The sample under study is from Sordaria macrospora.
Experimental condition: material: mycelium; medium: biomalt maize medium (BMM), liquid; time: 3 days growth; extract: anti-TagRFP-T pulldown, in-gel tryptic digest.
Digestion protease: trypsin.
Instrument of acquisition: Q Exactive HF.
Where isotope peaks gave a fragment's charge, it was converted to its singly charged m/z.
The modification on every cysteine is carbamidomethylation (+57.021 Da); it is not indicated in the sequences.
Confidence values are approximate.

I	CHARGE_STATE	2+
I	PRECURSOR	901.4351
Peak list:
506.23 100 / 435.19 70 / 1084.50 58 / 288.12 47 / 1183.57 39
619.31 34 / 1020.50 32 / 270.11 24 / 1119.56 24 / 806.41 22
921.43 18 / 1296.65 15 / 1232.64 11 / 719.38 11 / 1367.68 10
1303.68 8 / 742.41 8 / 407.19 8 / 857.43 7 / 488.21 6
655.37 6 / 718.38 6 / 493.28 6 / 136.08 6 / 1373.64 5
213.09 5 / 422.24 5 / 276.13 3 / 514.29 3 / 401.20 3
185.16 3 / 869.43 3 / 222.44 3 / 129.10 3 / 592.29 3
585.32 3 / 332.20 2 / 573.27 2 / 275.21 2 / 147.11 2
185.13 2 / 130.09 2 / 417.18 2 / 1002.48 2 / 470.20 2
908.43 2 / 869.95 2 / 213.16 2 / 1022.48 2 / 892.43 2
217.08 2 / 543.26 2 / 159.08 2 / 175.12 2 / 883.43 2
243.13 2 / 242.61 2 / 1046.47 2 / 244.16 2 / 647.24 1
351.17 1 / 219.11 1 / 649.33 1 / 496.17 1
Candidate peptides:
* (+27.99)-TTGFALVYDSPEAM(+15.99)KK (fairly high)
PTMs: formylation on the N-terminus and oxidation on M14
Elemental formula: C80H124N18O27S
Theoretical neutral mass: 1800.8604 Da
Share of listed intensity explained: 91%
Bond coverage: 12 of 15
Species: Sordaria macrospora
Stretches of unproven order: T1-G3, P11-E12
Peak assignments: 147.11 [y1 +K], 275.21 [y2 +K], 422.24 [y3 +M(+15.99)], 493.28 [y4 +A], 719.38 [y6 +PE], 806.41 [y7 +S], 921.43 [y8 +D], 1084.50 [y9 +Y], 1183.57 [y10 +V], 592.29 [y10(2+)], 1296.65 [y11 +L], 1367.68 [y12 +A], 288.12 [b3 +(+27.99)-TTG], 435.19 [b4 +F], 506.23 [b5 +A], 619.31 [b6 +L], 718.38 [b7 +V], 129.10 [y1-H2O], 130.09 [y1-NH3], 742.41 [y7-CH4SO], 1020.50 [y9-CH4SO], 1119.56 [y10-CH4SO], 1232.64 [y11-CH4SO], 1303.68 [y12-CH4SO], 213.09 [b2-H2O], 270.11 [b3-H2O], 417.18 [b4-H2O], 488.21 [b5-H2O], 407.19 [a4], 892.43 [prec-H2O(2+)], 159.08 [TG internal], 185.13 [AL internal], 185.16 [LV-CO internal], 213.16 [LV internal], 219.11 [FA internal], 276.13 [GFA internal], 332.20 [FAL internal], 573.27 [PEAM(+15.99)K internal], 136.08 [imm. Y]